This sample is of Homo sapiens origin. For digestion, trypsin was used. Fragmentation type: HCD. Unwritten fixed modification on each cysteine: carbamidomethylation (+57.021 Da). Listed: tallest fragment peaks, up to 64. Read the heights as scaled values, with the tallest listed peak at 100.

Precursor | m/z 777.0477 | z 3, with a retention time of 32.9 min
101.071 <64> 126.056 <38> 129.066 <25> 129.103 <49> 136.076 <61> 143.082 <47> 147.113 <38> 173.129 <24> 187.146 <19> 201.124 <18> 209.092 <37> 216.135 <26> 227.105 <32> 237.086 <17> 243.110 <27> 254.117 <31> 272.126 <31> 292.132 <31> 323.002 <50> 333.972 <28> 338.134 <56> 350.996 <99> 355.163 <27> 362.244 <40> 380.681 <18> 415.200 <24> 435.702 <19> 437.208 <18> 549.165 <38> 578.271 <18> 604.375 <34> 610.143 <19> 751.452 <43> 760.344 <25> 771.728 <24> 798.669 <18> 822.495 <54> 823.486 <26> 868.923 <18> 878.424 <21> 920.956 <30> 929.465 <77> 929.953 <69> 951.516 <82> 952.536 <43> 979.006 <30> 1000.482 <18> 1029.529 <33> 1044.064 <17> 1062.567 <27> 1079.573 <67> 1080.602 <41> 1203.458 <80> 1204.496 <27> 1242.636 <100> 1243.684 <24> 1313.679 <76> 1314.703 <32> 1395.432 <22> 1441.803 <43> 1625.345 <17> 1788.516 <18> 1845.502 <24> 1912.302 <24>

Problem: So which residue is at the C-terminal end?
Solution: Lysine, written K.

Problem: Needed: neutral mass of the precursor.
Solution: That works out to 2328.121 Da: (m/z − 1.00728) × 3.

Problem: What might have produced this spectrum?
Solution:
* (+42.01)-QTTVSNSQQAYQEAFEISKK	0.99

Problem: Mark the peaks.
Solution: 147.11 -> y_1 | 362.24 -> y_3 | 604.38 -> y_5 | 751.45 -> y_6 | 951.52 -> y_8 | 1079.57 -> y_9 | 1242.64 -> y_10 | 1313.68 -> y_11 | 929.47 -> y_16²⁺ | 979.01 -> y_17²⁺ | 1029.53 -> y_18²⁺ | 272.13 -> b_2 | 760.34 -> b_7 | 129.10 -> y_1-H2O | 1062.57 -> y_9-NH3 | 920.96 -> y_16-NH3²⁺ | 254.12 -> b_2-H2O | 355.16 -> b_3-H2O | 143.08 -> a_1 | 101.07 -> imm. Q | 136.08 -> imm. Y

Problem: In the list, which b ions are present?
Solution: b2 and b7.

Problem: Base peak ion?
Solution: Identity of m/z 1242.636: y_10 - the last 10 residues (YQEAFEISKK), charge 1+.

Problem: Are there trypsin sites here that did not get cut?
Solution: 1 (after K19).

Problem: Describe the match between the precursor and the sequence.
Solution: Calculation gives m/z 777.0484, hence an error of -0.9 ppm.